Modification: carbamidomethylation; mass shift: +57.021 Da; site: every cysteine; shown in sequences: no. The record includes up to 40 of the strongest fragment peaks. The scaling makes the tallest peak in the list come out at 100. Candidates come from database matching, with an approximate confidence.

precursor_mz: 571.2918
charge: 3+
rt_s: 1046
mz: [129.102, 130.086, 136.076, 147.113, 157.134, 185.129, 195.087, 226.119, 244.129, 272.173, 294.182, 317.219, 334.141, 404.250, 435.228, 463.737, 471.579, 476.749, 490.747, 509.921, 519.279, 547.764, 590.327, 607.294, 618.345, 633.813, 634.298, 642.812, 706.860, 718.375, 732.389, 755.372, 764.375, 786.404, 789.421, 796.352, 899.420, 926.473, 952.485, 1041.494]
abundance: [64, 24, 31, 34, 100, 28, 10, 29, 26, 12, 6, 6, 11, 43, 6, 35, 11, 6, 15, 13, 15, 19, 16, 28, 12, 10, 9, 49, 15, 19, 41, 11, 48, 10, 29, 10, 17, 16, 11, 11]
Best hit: ALDKATADGHNVDSGLK, probability 0.99
Mods: none; Precursor error: -0.1 ppm; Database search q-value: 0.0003; Neutral mass: 1710.854 Da; Order taken from the database: A1-L2, T6-A7, G15-L16
Peak labels: {"147.113": "y1+ +K", "317.219": "y3+ +GL", "404.250": "y4+ +S", "519.279": "y5+ +D", "618.345": "y6+ +V", "732.389": "y7+ +N", "435.228": "y8++ +H", "926.473": "y9+ +G", "463.737": "y9++", "1041.494": "y10+ +D", "607.294": "y12++ +TA", "642.812": "y13++ +A", "706.860": "y14++ +K", "471.579": "y14+++", "764.375": "y15++ +D", "509.921": "y15+++", "185.129": "b2+ +AL", "786.404": "b8+", "490.747": "b10++ +GH", "547.764": "b11++ +N", "129.102": "y1-H2O+", "130.086": "y1-NH3+", "633.813": "y13-H2O++", "634.298": "y13-NH3++", "755.372": "y15-H2O++", "157.134": "a2+", "195.087": "int GH", "244.129": "int DK"}

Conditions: Digestion protease: trypsin. The data come from Q Exactive HF.